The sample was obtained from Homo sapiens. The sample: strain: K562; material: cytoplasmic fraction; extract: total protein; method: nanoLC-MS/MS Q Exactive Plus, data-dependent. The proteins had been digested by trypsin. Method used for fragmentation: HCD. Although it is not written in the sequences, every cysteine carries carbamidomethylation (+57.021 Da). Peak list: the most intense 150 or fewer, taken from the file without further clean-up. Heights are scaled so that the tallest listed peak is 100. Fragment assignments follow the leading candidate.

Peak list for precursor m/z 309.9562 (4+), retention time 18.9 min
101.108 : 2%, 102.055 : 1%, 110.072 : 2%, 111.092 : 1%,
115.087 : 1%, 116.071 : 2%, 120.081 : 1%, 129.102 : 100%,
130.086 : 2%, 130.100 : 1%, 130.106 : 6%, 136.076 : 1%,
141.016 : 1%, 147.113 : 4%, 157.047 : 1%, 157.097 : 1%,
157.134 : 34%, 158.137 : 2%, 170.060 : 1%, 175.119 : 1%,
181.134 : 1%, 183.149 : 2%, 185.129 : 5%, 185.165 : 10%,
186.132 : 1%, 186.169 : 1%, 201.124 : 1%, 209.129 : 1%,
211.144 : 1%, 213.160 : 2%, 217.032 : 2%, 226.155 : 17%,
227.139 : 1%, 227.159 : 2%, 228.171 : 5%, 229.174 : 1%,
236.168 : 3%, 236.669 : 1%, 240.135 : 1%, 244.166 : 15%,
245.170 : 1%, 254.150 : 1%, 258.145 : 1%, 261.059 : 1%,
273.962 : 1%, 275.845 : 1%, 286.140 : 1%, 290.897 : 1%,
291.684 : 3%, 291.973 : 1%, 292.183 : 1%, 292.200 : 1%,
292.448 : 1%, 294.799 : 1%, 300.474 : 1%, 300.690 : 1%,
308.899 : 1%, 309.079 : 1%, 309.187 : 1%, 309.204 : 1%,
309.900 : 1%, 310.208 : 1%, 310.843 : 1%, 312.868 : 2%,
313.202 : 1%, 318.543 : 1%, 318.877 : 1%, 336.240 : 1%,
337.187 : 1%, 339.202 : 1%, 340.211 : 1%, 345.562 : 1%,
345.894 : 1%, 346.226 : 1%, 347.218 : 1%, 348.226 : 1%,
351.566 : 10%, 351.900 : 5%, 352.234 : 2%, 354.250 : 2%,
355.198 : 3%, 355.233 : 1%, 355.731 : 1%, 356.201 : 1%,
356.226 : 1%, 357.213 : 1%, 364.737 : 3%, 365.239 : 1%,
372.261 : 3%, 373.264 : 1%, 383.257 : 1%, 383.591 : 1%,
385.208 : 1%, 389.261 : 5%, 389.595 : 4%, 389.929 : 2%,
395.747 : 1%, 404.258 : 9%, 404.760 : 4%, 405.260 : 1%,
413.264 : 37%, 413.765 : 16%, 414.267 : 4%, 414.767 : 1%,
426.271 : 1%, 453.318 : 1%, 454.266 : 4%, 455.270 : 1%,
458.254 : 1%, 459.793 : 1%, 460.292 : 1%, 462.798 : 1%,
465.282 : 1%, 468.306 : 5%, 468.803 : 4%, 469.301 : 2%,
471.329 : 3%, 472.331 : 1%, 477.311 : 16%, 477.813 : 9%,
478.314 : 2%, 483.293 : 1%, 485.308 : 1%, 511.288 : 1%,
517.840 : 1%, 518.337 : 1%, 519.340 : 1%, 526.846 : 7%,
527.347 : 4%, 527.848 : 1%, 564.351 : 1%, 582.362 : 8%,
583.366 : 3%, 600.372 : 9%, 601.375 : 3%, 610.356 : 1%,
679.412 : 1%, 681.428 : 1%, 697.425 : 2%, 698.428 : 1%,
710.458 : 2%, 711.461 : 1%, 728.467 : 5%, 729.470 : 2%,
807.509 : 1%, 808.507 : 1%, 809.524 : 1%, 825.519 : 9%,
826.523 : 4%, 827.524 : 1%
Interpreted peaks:
147.113  y1 +K
244.166  y2 +P
372.261  y3 +K
471.329  y4 +V
236.168  y4²⁺
600.372  y5 +E
300.690  y5²⁺
728.467  y6 +K
364.737  y6²⁺
825.519  y7 +P
413.264  y7²⁺
275.845  y7³⁺
477.311  y8²⁺ +K
318.543  y8³⁺
526.846  y9²⁺ +V
351.566  y9³⁺
389.261  y10³⁺ +L
185.129  b2 +AL
129.102  y1-H2O
130.086  y1-NH3
226.155  y2-H2O
227.139  y2-NH3
354.250  y3-H2O
355.233  y3-NH3
453.318  y4-H2O
582.362  y5-H2O
291.684  y5-H2O²⁺
710.458  y6-H2O
355.731  y6-H2O²⁺
356.226  y6-NH3²⁺
807.509  y7-H2O
404.258  y7-H2O²⁺
468.306  y8-H2O²⁺
517.840  y9-H2O²⁺
157.134  a2
185.165  LV-CO internal
213.160  LV internal
228.171  VK internal
240.135  KE-H2O internal
258.145  KE internal
337.187  PKE-H2O internal
339.202  KEV-H2O internal
355.198  PKE internal
357.213  KEV internal
454.266  PKEV internal
483.293  KPKE internal
485.308  KEVK internal
679.412  PKEVKP internal
101.108  Imm-K
102.055  Imm-E
130.106  y1-H2O isotope
158.137  a2 isotope
186.132  b2 isotope
186.169  LV-CO internal isotope
227.159  y2-H2O isotope
229.174  VK internal isotope
236.669  y4²⁺ isotope
245.170  y2 isotope
292.183  y5-H2O²⁺ isotope
318.877  y8³⁺ isotope
351.900  y9³⁺ isotope
352.234  y9³⁺ 2nd isotope
356.201  PKE internal isotope
365.239  y6²⁺ isotope
373.264  y3 isotope
389.595  y10³⁺ isotope
389.929  y10³⁺ 2nd isotope
404.760  y7-H2O²⁺ isotope
405.260  y7-H2O²⁺ 2nd isotope
413.765  y7²⁺ isotope
414.267  y7²⁺ 2nd isotope
414.767  y7²⁺ 3rd isotope
455.270  PKEV internal isotope
468.803  y8-H2O²⁺ isotope
469.301  y8-H2O²⁺ 2nd isotope
472.331  y4 isotope
477.813  y8²⁺ isotope
478.314  y8²⁺ 2nd isotope
518.337  y9-H2O²⁺ isotope
527.347  y9²⁺ isotope
527.848  y9²⁺ 2nd isotope
583.366  y5-H2O isotope
601.375  y5 isotope
711.461  y6-H2O isotope
729.470  y6 isotope
808.507  y7-H2O isotope
826.523  y7 isotope
827.524  y7 2nd isotope
Peptide: ALVKPKEVKPK
How sure: 0.99
Mods: none
Chemical formula: C58H105N15O14
Error: -0.7 ppm
Intensity explained: 90%
Bonds covered: 10 of 10
Species: Homo sapiens
Measured neutral mass: 1235.796 Da